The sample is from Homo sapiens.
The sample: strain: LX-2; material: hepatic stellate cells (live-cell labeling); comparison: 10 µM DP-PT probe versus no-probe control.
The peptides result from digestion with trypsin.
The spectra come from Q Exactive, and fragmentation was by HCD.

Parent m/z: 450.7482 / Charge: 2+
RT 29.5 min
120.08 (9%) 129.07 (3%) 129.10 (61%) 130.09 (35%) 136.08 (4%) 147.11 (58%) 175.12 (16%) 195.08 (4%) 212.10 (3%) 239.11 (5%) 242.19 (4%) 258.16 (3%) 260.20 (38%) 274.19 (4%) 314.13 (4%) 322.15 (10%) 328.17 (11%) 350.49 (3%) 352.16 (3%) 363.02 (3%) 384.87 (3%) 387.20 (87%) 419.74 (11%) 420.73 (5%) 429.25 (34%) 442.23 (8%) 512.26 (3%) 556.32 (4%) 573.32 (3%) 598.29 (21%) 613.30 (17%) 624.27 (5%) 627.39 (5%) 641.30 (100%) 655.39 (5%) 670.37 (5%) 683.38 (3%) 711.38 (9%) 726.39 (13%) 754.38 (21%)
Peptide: (+43.01)-QRPSEIK, probability 0.80
Annotation:
b5 641.30
y1-H2O 129.10
y1 147.11
y2 260.20
y1-NH3 130.09
b6 754.38
a5 613.30
a6 726.39
b2 328.17
p-NH3²⁺ 442.23
b5-NH3 624.27
y2-H2O 242.19
PSE internal 314.13
y5 573.32
b4 512.26